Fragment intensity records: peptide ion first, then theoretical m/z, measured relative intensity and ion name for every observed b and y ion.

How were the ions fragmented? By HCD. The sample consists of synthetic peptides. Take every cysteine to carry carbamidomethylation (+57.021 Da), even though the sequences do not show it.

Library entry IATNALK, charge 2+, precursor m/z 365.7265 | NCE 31
	147.113[4] [y1+]
	185.128[14] [b2+]
	260.197[5] [y2+]
	273.666[2] [y5++]
	286.176[1] [b3+]
	331.234[5] [y3+]
	400.219[5] [b4+]
	445.277[9] [y4+]
	471.256[3] [b5+]
	546.325[54] [y5+]
	617.362[100] [y6+]

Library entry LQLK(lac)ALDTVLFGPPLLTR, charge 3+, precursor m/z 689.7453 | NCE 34
	175.119[33] [y1+]
	242.150[23] [b2+]
	276.167[35] [y2+]
	300.197[12] [y5++]
	348.724[32] [y6++]
	478.277[7] [b8++]
	555.350[12] [b4+]
	599.388[23] [y5+]
	696.440[61] [y6+]
	753.462[100] [y7+]
	854.498[9] [b7+]
	900.530[78] [y8+]
	955.546[15] [b8+]
	1013.614[23] [y9+]
	1054.614[9] [b9+]

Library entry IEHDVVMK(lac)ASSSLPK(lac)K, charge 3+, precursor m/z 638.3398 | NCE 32
	147.113[25] [y1+]
	243.134[11] [b2+]
	248.114[3] [b4++]
	347.229[10] [y2+]
	380.193[6] [b3+]
	444.282[100] [y3+]
	495.220[25] [b4+]
	545.311[2] [y9++]
	548.279[24] [b9++]
	557.366[14] [y4+]
	594.288[30] [b5+]
	644.398[14] [y5+]
	693.357[39] [b6+]
	731.430[20] [y6+]
	767.413[3] [y13++]
	818.462[32] [y7+]
	824.397[29] [b7+]
	883.953[2] [b15++]
	889.499[19] [y8+]
	1024.513[11] [b8+]
	1089.615[1] [y9+]
	1095.550[5] [b9+]

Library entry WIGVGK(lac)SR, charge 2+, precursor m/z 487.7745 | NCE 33
	175.119[14] [y1+]
	262.151[1] [y2+]
	300.171[5] [b2+]
	357.192[3] [b3+]
	456.261[1] [b4+]
	462.267[1] [y3+]
	519.289[16] [y4+]
	618.357[10] [y5+]
	675.378[100] [y6+]
	788.462[20] [y7+]

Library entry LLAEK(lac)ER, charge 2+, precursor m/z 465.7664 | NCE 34
	175.119[10] [y1+]
	227.175[11] [b2+]
	298.213[1] [b3+]
	304.162[3] [y2+]
	317.164[1] [y4++]
	352.682[1] [y5++]
	409.224[1] [y6++]
	504.278[13] [y3+]
	633.320[15] [y4+]
	704.357[100] [y5+]
	817.441[22] [y6+]

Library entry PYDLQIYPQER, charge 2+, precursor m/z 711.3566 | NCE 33
	175.119[19] [y1+]
	261.123[1] [b2+]
	304.162[3] [y2+]
	376.150[5] [b3+]
	432.220[3] [y3+]
	467.243[1] [y7++]
	489.234[100] [b4+]
	529.273[2] [y4+]
	692.336[4] [y5+]
	730.377[1] [b6+]
	805.420[2] [y6+]
	933.479[3] [y7+]
	1046.563[2] [y8+]
	1161.590[5] [y9+]
	1324.653[2] [y10+]